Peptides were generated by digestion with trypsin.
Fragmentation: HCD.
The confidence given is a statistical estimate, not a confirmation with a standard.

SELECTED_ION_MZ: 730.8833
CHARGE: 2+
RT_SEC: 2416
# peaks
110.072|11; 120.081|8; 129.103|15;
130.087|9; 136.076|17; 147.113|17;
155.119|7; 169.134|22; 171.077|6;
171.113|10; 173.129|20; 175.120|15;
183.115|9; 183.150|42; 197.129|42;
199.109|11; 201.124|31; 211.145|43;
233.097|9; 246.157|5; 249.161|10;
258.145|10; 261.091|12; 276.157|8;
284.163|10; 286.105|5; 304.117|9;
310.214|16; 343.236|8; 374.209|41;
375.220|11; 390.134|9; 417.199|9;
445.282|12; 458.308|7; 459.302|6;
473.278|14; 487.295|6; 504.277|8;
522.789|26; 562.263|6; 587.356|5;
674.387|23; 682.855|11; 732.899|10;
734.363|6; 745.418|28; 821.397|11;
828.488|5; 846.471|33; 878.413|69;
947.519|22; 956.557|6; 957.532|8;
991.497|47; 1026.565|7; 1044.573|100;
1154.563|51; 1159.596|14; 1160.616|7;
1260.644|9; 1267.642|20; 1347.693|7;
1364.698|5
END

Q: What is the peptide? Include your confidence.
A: LSTDPTTASELVAR [secure]

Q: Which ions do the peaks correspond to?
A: 175.120 is y1; 246.157 is y2; 458.308 is y4; 587.356 is y5; 674.387 is y6; 745.418 is y7; 846.471 is y8; 947.519 is y9; 1044.573 is y10; 522.789 is y10 2+; 1159.596 is y11; 1260.644 is y12; 1347.693 is y13; 201.124 is b2; 417.199 is b4; 1026.565 is y10-H2O; 183.115 is b2-H2O; 284.163 is b3-H2O; 173.129 is a2; 286.105 is internal STD-H2O; 304.117 is internal STD

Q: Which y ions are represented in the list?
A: y1, y2, y4, y5, y6, y7, y8, y9, y10, y11, y12 and y13.

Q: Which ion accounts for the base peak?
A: Peak m/z 1044.573 -> y10: the last 10 residues (PTTASELVAR), charge 1+.